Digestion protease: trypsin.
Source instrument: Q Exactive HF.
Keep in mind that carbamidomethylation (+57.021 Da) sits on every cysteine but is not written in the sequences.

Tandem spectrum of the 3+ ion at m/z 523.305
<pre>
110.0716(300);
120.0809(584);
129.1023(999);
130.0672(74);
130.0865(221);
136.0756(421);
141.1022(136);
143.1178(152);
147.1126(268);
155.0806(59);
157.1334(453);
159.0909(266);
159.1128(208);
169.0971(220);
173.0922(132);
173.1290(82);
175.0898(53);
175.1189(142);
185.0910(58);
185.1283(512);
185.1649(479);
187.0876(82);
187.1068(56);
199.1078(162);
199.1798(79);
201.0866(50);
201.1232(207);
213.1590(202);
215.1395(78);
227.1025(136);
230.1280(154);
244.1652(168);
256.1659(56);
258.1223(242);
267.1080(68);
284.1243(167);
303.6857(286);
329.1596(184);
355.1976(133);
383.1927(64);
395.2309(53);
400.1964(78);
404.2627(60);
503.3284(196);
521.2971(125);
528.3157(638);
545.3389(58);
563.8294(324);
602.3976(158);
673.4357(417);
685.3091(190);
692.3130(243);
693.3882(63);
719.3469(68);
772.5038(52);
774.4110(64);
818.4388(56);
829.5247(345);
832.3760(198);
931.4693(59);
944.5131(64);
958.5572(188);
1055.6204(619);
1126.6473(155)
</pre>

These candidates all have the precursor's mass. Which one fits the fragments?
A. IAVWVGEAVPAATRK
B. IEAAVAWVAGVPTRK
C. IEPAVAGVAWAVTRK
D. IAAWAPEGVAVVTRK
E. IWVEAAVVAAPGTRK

D.

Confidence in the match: 99%
Peak annotations: 129.1023 y1-18, 528.3157 y10(2+), 1055.6204 y10, 185.1283 b2, 157.1334 a2, 673.4357 y6, 829.5247 y8, 563.8294 y11(2+), 147.1126 y1, 159.0909 Imm-W, 130.0865 y1-17, 503.3284 y4, 958.5572 y9, 329.1596 AAW internal, 284.1243 PEG internal, 602.3976 y5, 1126.6473 y11, 400.1964 AAWA internal, 383.1927 PEGV internal, 404.2627 y3, 256.1659 b3, 772.5038 y7